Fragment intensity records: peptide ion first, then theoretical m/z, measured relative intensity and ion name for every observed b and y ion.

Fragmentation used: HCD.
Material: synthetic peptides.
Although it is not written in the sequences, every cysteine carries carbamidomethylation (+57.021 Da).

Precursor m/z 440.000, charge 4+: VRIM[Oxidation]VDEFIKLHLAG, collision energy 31
147.076|5278 (y2)
256.177|7256 (b2)
258.652|4236 (b4^2)
260.160|1890 (y3)
319.703|1021 (y6^2)
365.699|1246 (b6^2)
369.261|10000 (b3)
376.245|708 (y7^2)
397.219|2219 (y4)
430.221|659 (b7^2)
449.779|2073 (y8^2)
499.946|949 (b12^3)
510.303|2184 (y5)
514.300|2915 (y9^2)
516.296|9580 (b4)
553.308|4114 (y14^3)
571.814|4033 (y10^2)
615.365|1423 (b5)
621.348|2664 (y11^2)
638.398|5225 (y6)
680.886|1802 (b11^2)
730.392|1736 (b6)
749.416|1278 (b12^2)
751.482|2175 (y7)
859.434|1720 (b7)
898.551|1587 (y8)
1006.503|906 (b8)
1027.594|798 (y9)
1119.587|723 (b9)
1142.620|653 (y10)

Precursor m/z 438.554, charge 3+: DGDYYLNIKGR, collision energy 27
173.056|3225 (b2)
175.119|273 (y1)
180.621|44 (y3^2)
232.140|1188 (y2)
237.163|223 (y4^2)
288.083|2305 (b3)
294.185|1895 (y5^2)
350.727|6929 (y6^2)
360.235|2039 (y3)
432.259|10000 (y7^2)
451.146|111 (b4)
473.319|1622 (y4)
513.790|6895 (y8^2)
571.304|3171 (y9^2)
587.362|4341 (y5)
599.814|1272 (y10^2)
614.209|63 (b5)
700.446|3438 (y6)
863.510|1116 (y7)

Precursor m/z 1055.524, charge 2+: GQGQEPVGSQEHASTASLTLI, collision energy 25
186.087|1692 (b2)
245.186|1886 (y2)
346.234|1487 (y3)
371.167|1196 (b4)
500.210|5264 (b5)
546.350|1072 (y5)
696.331|5166 (b7)
782.853|1155 (b16^2)
805.923|1326 (y16^2)
826.369|2512 (b17^2)
882.911|3533 (b18^2)
933.435|8145 (b19^2)
962.984|1259 (y19^2)
989.977|5630 (b20^2)
1142.605|1080 (y11)
1392.614|966 (b14)
1414.717|4214 (y14)
1493.661|1411 (b15)
1564.699|3628 (b16)
1610.838|10000 (y16)
1739.881|1737 (y17)

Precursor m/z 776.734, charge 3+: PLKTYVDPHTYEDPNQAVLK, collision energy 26
147.113|165 (y1)
211.144|347 (b2)
260.197|289 (y2)
339.239|414 (b3)
359.265|82 (y3)
385.232|27 (y7^2)
430.302|55 (y4)
440.287|245 (b4)
526.282|226 (b9^2)
576.806|204 (b10^2)
603.350|158 (b5)
658.338|43 (b11^2)
702.419|223 (b6)
707.852|376 (y12^2)
722.859|106 (b12^2)
756.378|10000 (y13^2)
769.457|939 (y7)
780.372|457 (b13^2)
813.892|83 (y14^2)
817.445|5044 (b7)
863.426|132 (y15^2)
884.484|223 (y8)
944.957|382 (y16^2)
949.950|35 (b16^2)
985.468|104 (b17^2)
995.481|1024 (y17^2)
1013.526|250 (y9)
1035.002|145 (b18^2)
1051.557|102 (b9)
1059.529|578 (y18^2)
1091.544|42 (b19^2)
1116.071|56 (y19^2)
1176.589|390 (y10)
1277.637|577 (y11)

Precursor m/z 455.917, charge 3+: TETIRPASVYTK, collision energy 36
147.113|8218 (y1)
206.116|48 (y3^2)
231.098|5645 (b2)
248.160|10000 (y2)
332.145|258 (b3)
383.211|278 (y7^2)
411.224|3577 (y3)
461.261|1011 (y8^2)
510.292|459 (y4)
517.803|1487 (y9^2)
568.327|5864 (y10^2)
597.324|687 (y5)
601.330|215 (b5)
632.848|1265 (y11^2)
668.361|374 (y6)
765.414|1581 (y7)
856.452|413 (b8)
921.515|279 (y8)
955.521|300 (b9)
1118.584|230 (b10)

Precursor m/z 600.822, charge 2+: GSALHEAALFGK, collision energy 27
145.061|204 (b2)
147.113|1743 (y1)
204.134|6260 (y2)
216.098|1554 (b3)
329.182|1547 (b4)
351.203|4961 (y3)
369.182|133 (b8^2)
425.725|186 (b9^2)
436.735|9434 (y8^2)
464.287|1622 (y4)
466.241|3826 (b5)
493.277|4233 (y9^2)
499.259|96 (b10^2)
527.769|140 (b11^2)
528.795|3716 (y10^2)
535.324|1359 (y5)
572.311|1250 (y11^2)
595.283|2795 (b6)
606.361|3403 (y6)
666.321|1327 (b7)
735.404|6875 (y7)
737.358|3230 (b8)
850.442|4651 (b9)
872.462|10000 (y8)
985.547|1046 (y9)
997.510|3457 (b10)
1054.532|1466 (b11)
1056.584|399 (y10)